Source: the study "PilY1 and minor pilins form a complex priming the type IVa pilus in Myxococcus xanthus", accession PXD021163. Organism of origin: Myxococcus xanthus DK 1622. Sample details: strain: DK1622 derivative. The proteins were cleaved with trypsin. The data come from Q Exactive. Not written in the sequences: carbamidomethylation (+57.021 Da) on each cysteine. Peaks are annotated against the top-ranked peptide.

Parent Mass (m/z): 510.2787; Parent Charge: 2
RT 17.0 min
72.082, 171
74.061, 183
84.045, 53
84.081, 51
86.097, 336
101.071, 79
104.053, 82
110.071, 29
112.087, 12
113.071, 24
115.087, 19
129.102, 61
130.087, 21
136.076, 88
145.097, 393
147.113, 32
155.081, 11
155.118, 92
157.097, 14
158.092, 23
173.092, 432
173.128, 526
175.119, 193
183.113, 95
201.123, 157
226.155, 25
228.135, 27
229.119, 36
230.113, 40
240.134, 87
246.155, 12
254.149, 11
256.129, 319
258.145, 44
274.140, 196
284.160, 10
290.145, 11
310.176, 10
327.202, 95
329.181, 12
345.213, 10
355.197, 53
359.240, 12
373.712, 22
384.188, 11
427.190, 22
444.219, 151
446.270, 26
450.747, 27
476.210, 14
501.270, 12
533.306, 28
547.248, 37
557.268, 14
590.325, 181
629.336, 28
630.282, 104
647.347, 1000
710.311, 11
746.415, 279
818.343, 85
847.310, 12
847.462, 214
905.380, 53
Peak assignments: 175.119 = y1, 246.155 = y2, 359.240 = y3, 446.270 = y4, 533.306 = y5, 590.325 = y6, 647.347 = y7, 746.415 = y8, 373.712 = y8^2, 847.462 = y9, 173.092 = b2, 274.140 = b3, 158.092 = y1-17, 629.336 = y7-18, 450.747 = y10-18^2, 155.081 = b2-18, 256.129 = b3-18, 355.197 = b4-18, 74.061 = a1, 145.097 = a2, 501.270 = prec-18^2, 129.102 = int(VG-28), 157.097 = int(VG), 329.181 = int(ATVG), 72.082 = Imm-V, 86.097 = Imm-L/I, 112.087 = Imm-R-17
Top hit: TATVGGSSLAR
Estimated confidence: secure
Bond coverage: 9 of 10
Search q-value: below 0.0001
Protein: Pseudouridine synthase (rluB, Q1D5Q2)
Neutral mass: 1018.543 Da
Likely also present: LSGMGEPGDR (2+, m/z 509.74): 201.123 = b2, 258.145 = b3, 290.145 = y2, 444.219 = y4, 630.282 = y6, 818.343 = y8, 905.380 = y9